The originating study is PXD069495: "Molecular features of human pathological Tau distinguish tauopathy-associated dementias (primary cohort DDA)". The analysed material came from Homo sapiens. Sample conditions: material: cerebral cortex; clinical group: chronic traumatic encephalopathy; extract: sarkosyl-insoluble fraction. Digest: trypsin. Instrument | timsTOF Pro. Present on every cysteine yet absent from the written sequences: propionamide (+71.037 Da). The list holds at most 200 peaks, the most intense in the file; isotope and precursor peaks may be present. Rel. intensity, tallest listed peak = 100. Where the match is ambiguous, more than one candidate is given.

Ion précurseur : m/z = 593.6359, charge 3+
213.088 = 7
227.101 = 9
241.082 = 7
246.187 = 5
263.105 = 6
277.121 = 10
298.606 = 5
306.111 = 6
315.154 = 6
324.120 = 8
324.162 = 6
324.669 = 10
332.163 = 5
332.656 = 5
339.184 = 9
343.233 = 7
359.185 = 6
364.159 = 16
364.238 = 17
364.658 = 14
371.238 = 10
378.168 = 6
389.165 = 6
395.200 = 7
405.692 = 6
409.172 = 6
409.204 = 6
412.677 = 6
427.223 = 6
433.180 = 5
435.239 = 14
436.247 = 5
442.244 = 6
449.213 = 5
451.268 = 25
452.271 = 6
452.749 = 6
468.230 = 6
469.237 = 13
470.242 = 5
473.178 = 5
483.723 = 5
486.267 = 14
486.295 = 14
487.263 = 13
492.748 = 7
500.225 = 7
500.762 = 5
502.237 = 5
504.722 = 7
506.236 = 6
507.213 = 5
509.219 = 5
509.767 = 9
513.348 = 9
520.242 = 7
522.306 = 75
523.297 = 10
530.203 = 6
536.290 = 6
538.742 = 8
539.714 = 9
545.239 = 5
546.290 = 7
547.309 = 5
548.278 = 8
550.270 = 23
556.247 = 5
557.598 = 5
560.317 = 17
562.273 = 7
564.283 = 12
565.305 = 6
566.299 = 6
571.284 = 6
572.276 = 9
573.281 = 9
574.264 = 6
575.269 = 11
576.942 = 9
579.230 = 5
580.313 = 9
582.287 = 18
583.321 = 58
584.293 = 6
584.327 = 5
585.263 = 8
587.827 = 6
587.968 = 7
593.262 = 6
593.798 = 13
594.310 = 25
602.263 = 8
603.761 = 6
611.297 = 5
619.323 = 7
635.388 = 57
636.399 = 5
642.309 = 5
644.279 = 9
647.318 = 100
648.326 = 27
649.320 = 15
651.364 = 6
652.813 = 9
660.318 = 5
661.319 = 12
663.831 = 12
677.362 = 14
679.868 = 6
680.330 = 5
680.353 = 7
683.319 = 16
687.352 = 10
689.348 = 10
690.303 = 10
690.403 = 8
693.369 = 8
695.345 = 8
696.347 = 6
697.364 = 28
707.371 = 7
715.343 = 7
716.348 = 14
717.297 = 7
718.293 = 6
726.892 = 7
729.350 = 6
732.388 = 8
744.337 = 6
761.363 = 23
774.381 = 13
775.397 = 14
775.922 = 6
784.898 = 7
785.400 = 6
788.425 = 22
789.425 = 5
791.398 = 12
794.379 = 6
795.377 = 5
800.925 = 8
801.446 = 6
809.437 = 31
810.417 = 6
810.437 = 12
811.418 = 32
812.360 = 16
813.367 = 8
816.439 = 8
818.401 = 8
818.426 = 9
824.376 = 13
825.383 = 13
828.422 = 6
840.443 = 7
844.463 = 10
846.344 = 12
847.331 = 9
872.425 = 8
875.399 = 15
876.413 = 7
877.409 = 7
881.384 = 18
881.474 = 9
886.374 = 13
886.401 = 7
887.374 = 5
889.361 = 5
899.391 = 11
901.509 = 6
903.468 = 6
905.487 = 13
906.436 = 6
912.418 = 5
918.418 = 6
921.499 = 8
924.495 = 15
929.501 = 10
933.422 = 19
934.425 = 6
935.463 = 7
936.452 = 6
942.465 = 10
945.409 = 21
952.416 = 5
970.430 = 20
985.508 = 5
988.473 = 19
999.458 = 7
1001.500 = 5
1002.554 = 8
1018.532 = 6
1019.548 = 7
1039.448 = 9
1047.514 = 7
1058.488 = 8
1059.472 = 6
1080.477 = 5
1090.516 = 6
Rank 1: NPEISHLLNNPDIM(+15.99)R, probable
Error: +4.4 ppm; Intensity explained: 23%; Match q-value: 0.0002; Protein match: Ubiquilin-2 (UBQLN2, Q9UHD9); Residues: 218-232; Organism: Homo sapiens; Observed mass: 1777.886 Da
Fragment assignments:
315.154 y5-H2O++
324.120 b3-NH3
324.162 y5++
371.238 y3-CH4SO
435.239 y3
452.749 b8++
486.267 y4-CH4SO
500.762 b9-H2O++
509.767 b9++
550.270 y4
583.321 y5-CH4SO
584.327 y5-CH4SO M+1
587.968 prec-NH3+++
611.297 y10-NH3++
647.318 y5
648.326 y5 M+1
660.318 b6-H2O
663.831 b12-H2O++
697.364 y6-CH4SO
744.337 y6-NH3
761.363 y6
774.381 b7-NH3
775.397 y13-H2O++
791.398 b7
794.379 b14-NH3++
875.399 y7
988.473 y8
1001.500 b9-NH3
1018.532 b9